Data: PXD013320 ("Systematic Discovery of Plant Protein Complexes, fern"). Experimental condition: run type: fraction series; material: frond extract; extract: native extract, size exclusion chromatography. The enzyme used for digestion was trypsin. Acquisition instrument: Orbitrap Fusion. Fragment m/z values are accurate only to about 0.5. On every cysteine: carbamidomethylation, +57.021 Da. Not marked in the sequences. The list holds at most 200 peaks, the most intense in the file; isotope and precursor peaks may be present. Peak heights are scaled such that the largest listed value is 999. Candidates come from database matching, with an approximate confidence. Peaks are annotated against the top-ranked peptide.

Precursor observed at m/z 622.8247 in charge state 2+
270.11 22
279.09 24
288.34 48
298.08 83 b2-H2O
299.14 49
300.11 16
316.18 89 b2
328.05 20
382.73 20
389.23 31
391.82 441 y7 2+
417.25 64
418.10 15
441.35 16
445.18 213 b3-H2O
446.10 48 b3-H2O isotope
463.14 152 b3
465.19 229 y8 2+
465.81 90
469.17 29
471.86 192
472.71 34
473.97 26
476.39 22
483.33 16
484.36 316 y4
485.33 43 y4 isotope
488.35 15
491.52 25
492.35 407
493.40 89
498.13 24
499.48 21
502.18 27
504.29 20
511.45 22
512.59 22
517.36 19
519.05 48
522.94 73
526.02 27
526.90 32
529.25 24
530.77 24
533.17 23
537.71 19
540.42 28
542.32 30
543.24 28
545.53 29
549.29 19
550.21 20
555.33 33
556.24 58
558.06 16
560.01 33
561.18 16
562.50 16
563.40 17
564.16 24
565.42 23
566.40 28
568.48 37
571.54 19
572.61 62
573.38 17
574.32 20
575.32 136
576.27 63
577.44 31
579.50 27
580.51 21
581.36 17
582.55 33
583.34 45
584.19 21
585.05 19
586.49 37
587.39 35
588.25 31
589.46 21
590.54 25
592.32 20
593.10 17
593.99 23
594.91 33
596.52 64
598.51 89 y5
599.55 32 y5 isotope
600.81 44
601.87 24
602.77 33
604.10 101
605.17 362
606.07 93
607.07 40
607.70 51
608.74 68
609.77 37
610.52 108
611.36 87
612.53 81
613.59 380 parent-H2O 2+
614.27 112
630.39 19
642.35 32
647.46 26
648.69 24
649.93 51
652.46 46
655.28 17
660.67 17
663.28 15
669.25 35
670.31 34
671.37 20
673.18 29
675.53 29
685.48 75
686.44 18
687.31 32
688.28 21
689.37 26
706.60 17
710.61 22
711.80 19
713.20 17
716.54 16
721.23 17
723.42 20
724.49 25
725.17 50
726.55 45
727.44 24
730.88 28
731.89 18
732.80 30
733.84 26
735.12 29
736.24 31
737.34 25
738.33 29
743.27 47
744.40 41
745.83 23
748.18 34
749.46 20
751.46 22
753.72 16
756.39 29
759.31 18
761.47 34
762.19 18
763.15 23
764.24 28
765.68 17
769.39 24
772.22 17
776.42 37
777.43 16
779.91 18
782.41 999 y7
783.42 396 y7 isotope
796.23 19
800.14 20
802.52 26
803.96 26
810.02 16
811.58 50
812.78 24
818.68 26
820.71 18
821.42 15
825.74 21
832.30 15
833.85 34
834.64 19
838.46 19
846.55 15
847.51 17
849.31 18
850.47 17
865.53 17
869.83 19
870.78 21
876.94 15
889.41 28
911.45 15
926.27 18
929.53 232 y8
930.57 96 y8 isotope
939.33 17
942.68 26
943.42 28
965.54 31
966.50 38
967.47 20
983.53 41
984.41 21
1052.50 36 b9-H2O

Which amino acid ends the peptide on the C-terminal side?
Arginine, written R.

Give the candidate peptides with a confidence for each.
EWFPSNPVLR
Certainty: 0.99

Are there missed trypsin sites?
Zero missed sites.